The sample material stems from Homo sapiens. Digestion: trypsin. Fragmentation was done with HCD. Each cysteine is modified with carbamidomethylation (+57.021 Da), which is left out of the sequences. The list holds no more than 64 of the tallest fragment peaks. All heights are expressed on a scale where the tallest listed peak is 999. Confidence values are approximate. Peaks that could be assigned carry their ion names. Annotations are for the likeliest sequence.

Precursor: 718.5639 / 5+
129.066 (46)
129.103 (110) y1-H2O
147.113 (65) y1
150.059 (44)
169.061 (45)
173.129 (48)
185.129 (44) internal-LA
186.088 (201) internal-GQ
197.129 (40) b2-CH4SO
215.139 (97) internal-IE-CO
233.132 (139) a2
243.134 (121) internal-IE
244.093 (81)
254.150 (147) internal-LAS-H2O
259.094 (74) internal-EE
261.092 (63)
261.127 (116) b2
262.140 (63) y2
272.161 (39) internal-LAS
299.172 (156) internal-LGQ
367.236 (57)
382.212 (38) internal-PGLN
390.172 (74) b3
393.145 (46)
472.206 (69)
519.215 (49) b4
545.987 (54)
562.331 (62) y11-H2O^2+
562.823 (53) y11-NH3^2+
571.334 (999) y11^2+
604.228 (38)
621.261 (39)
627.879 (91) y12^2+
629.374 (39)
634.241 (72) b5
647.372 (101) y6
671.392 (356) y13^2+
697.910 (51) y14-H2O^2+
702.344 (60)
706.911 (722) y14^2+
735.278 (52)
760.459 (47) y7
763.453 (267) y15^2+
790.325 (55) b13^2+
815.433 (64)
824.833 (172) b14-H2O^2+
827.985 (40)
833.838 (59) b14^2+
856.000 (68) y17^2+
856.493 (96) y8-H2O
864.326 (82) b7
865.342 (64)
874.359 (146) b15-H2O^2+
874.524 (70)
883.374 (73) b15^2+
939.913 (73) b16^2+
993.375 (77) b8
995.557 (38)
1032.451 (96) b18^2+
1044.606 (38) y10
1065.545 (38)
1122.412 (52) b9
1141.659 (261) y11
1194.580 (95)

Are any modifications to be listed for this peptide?
Yes, it is modified: oxidation on M1.

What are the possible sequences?
M[+15.9949]IEEDTEEEEEKASVLGQLASLPGLNLGSLKDK
Conf.: 99%

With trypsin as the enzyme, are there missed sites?
2; cleavage was missed after K12 and K31.

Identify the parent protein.
Complexin-3 (CPLX3, Q8WVH0), residues 108 to 140.